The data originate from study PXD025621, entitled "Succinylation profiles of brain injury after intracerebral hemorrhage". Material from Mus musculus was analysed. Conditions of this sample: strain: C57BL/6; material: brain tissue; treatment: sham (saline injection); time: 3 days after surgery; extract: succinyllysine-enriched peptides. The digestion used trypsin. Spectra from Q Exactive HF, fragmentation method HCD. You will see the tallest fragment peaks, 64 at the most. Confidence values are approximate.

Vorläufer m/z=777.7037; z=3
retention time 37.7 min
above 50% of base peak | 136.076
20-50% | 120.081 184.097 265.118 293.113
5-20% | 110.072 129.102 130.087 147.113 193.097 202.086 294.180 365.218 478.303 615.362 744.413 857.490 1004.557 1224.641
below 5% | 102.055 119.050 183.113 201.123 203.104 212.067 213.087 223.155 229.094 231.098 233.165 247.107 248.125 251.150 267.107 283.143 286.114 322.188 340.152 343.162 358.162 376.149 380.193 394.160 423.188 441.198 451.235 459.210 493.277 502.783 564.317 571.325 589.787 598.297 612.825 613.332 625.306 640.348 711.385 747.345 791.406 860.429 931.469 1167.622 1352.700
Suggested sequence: YETEK(succ)NNGAGYFLEHLAFK (high, 99%)
PTMs: succinylation on K5
Elemental formula: C107H151N25O34
Precursor error: +1.6 ppm
Intensity explained: 80%
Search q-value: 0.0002
Protein: Cytochrome b-c1 complex subunit 1, mitochondrial (Uqcrc1, Q9CZ13)
Location: 81-99
Measured neutral mass: 2330.089 Da
Fragment annotation:
147.11 → y1
294.18 → y2
365.22 → y3
183.11 → y3 2+
478.30 → y4
615.36 → y5
857.49 → y7
1004.56 → y8
502.78 → y8 2+
1167.62 → y9
1224.64 → y10
612.83 → y10 2+
1352.70 → y12
293.11 → b2
394.16 → b3
129.10 → y1-H2O
130.09 → y1-NH3
376.15 → b3-H2O
265.12 → a2
203.10 → internal-ET-CO
213.09 → internal-ET-H2O
223.16 → internal-HL-CO
229.09 → internal-NN
231.10 → internal-ET
251.15 → internal-HL
267.11 → internal-EH
286.11 → internal-NNG
322.19 → internal-HLA
340.15 → internal-EK(succ)-H2O
343.16 → internal-K(succ)N
358.16 → internal-EK(succ)
380.19 → internal-LEH
441.20 → internal-TEK(succ)-H2O
459.21 → internal-TEK(succ)
493.28 → internal-LEHL
102.06 → immonium E
110.07 → immonium H
120.08 → immonium F
136.08 → immonium Y